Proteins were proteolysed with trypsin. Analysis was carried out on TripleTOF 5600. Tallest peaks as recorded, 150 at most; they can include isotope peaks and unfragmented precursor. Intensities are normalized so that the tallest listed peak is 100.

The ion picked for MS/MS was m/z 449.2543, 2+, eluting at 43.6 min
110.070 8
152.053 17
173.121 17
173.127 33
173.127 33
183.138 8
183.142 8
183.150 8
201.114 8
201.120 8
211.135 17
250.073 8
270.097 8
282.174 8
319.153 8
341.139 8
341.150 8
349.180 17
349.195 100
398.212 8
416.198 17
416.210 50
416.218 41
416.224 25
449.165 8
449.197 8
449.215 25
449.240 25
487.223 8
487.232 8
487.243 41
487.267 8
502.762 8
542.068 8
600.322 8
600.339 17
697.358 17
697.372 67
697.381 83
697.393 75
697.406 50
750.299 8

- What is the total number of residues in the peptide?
  Its length is 9 residues.

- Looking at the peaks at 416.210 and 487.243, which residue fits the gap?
  For a gap of 71.033, the match is alanine (A), with residue mass 71.037.

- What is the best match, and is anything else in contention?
  TVPLAPGDK
Certainty: 0.95

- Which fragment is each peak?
  173.13 a2+, 201.12 b2+, 319.15 y3+, 349.20 y7++, 416.21 y4+, 487.24 y5+, 600.34 y6+, 697.39 y7+

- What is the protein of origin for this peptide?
  20 kDa chaperonin, chloroplastic (CHLRE_12g505850v5, A8IJY7), residues 199 to 207.

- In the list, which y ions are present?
  y3, y4, y5, y6 and y7.

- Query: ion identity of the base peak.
  The ion observed at m/z 349.195 is y7++. It represents the last 7 residues (PLAPGDK), charge 2+.

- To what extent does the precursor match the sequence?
  From the calculated m/z, 449.2556, an error of -3.0 ppm follows.